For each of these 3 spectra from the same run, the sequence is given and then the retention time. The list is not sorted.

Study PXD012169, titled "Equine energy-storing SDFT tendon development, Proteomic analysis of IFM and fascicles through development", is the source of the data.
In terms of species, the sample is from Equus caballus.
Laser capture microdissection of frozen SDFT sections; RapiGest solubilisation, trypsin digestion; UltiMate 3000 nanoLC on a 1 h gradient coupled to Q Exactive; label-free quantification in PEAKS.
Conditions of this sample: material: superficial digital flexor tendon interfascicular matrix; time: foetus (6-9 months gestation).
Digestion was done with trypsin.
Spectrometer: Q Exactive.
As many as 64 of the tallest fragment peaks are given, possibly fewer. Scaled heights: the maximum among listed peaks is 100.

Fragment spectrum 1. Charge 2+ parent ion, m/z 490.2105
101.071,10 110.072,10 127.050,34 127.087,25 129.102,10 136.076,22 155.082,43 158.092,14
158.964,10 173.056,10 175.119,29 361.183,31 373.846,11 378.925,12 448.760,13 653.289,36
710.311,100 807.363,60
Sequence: GDPGYEGER
Estimated probability: 99%
Also possible: none in contention
Marked peaks:
101.071,10(?) 110.072,10(?) 127.050,34(?) 127.087,25(PG-CO internal) 129.102,10(?) 136.076,22(imm Y) 155.082,43(PG internal) 158.092,14(y1-NH3)
158.964,10(?) 173.056,10(b2) 175.119,29(y1) 361.183,31(y3) 373.846,11(?) 378.925,12(?) 448.760,13(?) 653.289,36(y5)
710.311,100(y6) 807.363,60(y7)
RT: 14.2 min

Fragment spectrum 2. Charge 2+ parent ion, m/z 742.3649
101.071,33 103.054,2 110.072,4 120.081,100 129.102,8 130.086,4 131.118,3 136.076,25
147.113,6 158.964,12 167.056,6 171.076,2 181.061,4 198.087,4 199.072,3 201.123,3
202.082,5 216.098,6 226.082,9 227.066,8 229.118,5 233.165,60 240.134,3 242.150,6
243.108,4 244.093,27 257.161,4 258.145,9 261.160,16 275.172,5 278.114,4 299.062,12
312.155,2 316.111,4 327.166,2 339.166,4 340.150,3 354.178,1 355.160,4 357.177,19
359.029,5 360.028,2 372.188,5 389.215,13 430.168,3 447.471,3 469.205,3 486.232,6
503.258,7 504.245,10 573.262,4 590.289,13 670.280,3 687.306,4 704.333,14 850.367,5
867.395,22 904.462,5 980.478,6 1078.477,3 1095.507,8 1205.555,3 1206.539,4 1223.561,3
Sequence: FLQDIYNSNNQK
Estimated probability: 99%
Also possible: none in contention
Marked peaks:
101.071,33(imm Q) 103.054,2(?) 110.072,4(?) 120.081,100(imm F) 129.102,8(y1-H2O) 130.086,4(y1-NH3) 131.118,3(?) 136.076,25(imm Y)
147.113,6(y1) 158.964,12(?) 167.056,6(?) 171.076,2(?) 181.061,4(?) 198.087,4(?) 199.072,3(?) 201.123,3(DI-CO internal)
202.082,5(NS internal) 216.098,6(QD-CO internal) 226.082,9(?) 227.066,8(?) 229.118,5(DI internal) 233.165,60(a2) 240.134,3(?) 242.150,6(LQ internal)
243.108,4(NQ internal) 244.093,27(QD internal) 257.161,4(y2-H2O) 258.145,9(y2-NH3) 261.160,16(b2) 275.172,5(y2) 278.114,4(YN internal) 299.062,12(?)
312.155,2(?) 316.111,4(?) 327.166,2(?) 339.166,4(?) 340.150,3(?) 354.178,1(?) 355.160,4(?) 357.177,19(LQD internal)
359.029,5(?) 360.028,2(?) 372.188,5(b3-NH3) 389.215,13(b3) 430.168,3(NSNN internal) 447.471,3(?) 469.205,3(?) 486.232,6(b4-H2O)
503.258,7(y4) 504.245,10(b4) 573.262,4(y5-NH3) 590.289,13(y5) 670.280,3(?) 687.306,4(y6-NH3) 704.333,14(y6) 850.367,5(y7-NH3)
867.395,22(y7) 904.462,5(?) 980.478,6(y8) 1078.477,3(b9-NH3) 1095.507,8(b9) 1205.555,3(y10-H2O) 1206.539,4(y10-NH3) 1223.561,3(y10)
RT: 21.6 min

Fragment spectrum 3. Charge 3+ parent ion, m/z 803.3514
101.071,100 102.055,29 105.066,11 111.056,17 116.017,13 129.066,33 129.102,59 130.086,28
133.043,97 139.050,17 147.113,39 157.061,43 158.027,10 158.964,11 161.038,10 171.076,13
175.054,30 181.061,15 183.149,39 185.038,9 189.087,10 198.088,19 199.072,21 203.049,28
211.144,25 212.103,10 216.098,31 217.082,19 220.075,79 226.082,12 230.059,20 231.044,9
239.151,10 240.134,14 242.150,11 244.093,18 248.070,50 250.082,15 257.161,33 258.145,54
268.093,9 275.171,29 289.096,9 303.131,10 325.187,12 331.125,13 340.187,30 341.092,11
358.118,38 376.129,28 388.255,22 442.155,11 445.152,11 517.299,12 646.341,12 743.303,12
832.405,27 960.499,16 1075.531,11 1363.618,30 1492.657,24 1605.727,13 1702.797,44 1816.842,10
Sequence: C[Carbamidomethyl]SQSENPLEC[Carbamidomethyl]QDKGEEELQK
Estimated probability: 99%
Also possible: none in contention
Marked peaks:
101.071,100(imm Q) 102.055,29(imm E) 105.066,11(?) 111.056,17(?) 116.017,13(?) 129.066,33(?) 129.102,59(y1-H2O) 130.086,28(y1-NH3)
133.043,97(a1) 139.050,17(?) 147.113,39(y1) 157.061,43(?) 158.027,10(?) 158.964,11(?) 161.038,10(?) 171.076,13(?)
175.054,30(?) 181.061,15(?) 183.149,39(PL-CO internal) 185.038,9(?) 189.087,10(SE-CO internal) 198.088,19(SQ-H2O internal) 199.072,21(SE-H2O internal) 203.049,28(?)
211.144,25(PL internal) 212.103,10(NP internal) 216.098,31(SQ internal) 217.082,19(SE internal) 220.075,79(a2) 226.082,12(EN-H2O internal) 230.059,20(b2-H2O) 231.044,9(?)
239.151,10(?) 240.134,14(?) 242.150,11(LQ internal) 244.093,18(EN internal) 248.070,50(b2) 250.082,15(?) 257.161,33(y2-H2O) 258.145,54(y2-NH3)
268.093,9(?) 275.171,29(y2) 289.096,9(C[Carbamidomethyl]Q internal) 303.131,10(SQS internal) 325.187,12(NPL internal) 331.125,13(SEN internal) 340.187,30(PLE internal) 341.092,11(?)
358.118,38(b3-H2O) 376.129,28(b3) 388.255,22(y3) 442.155,11(?) 445.152,11(b4-H2O) 517.299,12(y4) 646.341,12(y5) 743.303,12(PLEC[Carbamidomethyl]QD internal)
832.405,27(y7) 960.499,16(y8) 1075.531,11(y9) 1363.618,30(y11) 1492.657,24(y12) 1605.727,13(?) 1702.797,44(y14) 1816.842,10(y15)
RT: 18.2 min